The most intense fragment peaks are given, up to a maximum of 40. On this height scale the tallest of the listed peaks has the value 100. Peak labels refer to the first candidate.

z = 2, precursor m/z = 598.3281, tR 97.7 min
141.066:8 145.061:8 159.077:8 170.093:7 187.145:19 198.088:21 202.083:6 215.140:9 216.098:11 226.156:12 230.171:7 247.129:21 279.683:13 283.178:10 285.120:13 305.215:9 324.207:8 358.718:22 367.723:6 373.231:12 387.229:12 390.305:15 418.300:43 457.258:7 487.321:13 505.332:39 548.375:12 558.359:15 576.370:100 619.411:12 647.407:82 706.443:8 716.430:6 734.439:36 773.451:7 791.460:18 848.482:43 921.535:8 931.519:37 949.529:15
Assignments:
247.129: y2 +LD
418.300: b1 +(+304.21)-L
505.332: b2 +S
576.370: b3 +A
647.407: b4 +A
734.439: b5 +S
791.460: b6 +G
848.482: b7 +G
949.529: b8 +T
487.321: b2-H2O
558.359: b3-H2O
716.430: b5-H2O
773.451: b6-H2O
931.519: b8-H2O
390.305: a1
548.375: a3
619.411: a4
706.443: a5
921.535: a8
141.066: int. SA-H2O
145.061: int. SG
159.077: int. SA
187.145: int. TL-CO
198.088: int. ASG-H2O
202.083: int. SGG
215.140: int. TL
216.098: int. ASG
305.215: tag ion
Top hit: (+304.21)-LSAASGGTLD
Confidence: 99%
Could also be: -
Mass error: -0.0 ppm; Share of listed intensity explained: 83%; Cleavages seen: 8 of 9; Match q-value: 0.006; Protein: Noelin (Olfm1, O88998); Position in protein: 37-46; Protein's organism: Mus musculus; Precursor neutral mass: 1194.642 Da; Peptide ends: one end was not made by the enzyme; Order not fixed by the main ion series: L9-D10

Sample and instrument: The sample was prepared from Mus musculus. Sample conditions: strain: Ts65Dn x B6C3F1 offspring; material: cerebral cortex synaptic fraction; extract: Triton-insoluble synaptic fraction. The sample was digested using trypsin. Instrument of acquisition: Orbitrap Fusion.